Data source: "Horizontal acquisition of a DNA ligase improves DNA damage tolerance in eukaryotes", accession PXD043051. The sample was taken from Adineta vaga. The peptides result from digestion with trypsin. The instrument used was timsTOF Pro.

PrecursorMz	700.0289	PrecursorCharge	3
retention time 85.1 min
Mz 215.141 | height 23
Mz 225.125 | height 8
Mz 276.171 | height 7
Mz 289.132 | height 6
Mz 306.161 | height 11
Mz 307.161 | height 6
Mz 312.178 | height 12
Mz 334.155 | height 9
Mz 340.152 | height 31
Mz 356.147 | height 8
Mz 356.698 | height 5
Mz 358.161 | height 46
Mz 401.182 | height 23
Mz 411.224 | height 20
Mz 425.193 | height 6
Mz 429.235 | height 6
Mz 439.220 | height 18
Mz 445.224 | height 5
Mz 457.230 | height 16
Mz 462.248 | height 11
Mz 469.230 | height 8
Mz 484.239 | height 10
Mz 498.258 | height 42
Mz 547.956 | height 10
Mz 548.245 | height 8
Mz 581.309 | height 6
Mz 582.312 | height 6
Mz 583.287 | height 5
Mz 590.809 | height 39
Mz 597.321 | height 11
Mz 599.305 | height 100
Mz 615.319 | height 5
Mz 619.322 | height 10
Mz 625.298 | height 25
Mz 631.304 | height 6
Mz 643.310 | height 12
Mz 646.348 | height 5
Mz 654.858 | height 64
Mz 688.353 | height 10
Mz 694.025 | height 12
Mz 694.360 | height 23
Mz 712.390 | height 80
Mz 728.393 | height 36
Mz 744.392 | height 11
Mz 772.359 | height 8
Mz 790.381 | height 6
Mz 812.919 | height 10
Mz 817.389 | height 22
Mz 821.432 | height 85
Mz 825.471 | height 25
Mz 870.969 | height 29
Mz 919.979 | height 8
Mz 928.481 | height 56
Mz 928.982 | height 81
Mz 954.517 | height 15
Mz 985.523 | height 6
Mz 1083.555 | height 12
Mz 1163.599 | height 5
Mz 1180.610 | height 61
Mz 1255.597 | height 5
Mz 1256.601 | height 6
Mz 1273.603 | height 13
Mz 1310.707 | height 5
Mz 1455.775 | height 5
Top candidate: EIDVWFKPEEILTWHR
Confidence: 0.99
PTMs: none
Molecular formula: C100H144N24O26
Monoisotopic mass: 2097.0684 Da
Mass error: -1.7 ppm
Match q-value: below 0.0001
Neutral mass: 2097.065 Da
Peaks accounted for: 312.178 [y2]; 498.258 [y3]; 599.305 [y4]; 712.390 [y5]; 356.698 [y5(2+)]; 825.471 [y6]; 954.517 [y7]; 1083.555 [y8]; 1180.610 [y9]; 590.809 [y9(2+)]; 654.858 [y10(2+)]; 1455.775 [y11]; 728.393 [y11(2+)]; 821.432 [y12(2+)]; 870.969 [y13(2+)]; 928.481 [y14(2+)]; 619.322 [y14(3+)]; 358.161 [b3]; 457.230 [b4]; 643.310 [b5]; 790.381 [b6]; 1273.603 [b10]; 646.348 [y10-NH3(2+)]; 812.919 [y12-NH3(2+)]; 225.125 [b2-H2O]; 340.152 [b3-H2O]; 439.220 [b4-H2O]; 625.298 [b5-H2O]; 1255.597 [b10-H2O]; 215.141 [a2]; 429.235 [a4]; 694.025 [prec-H2O(3+)]; 694.360 [prec-NH3(3+)]; 276.171 [int FK]; 306.161 [int WF-CO]; 334.155 [int WF]; 356.147 [int PEE]; 401.182 [int DVW]; 425.193 [int TWH]; 462.248 [int WFK]; 469.230 [int PEEI]; 484.239 [int KPEE]; 582.312 [int PEEIL]; 928.982 [y14(2+) M+1]; 1256.601 [b10-H2O M+1]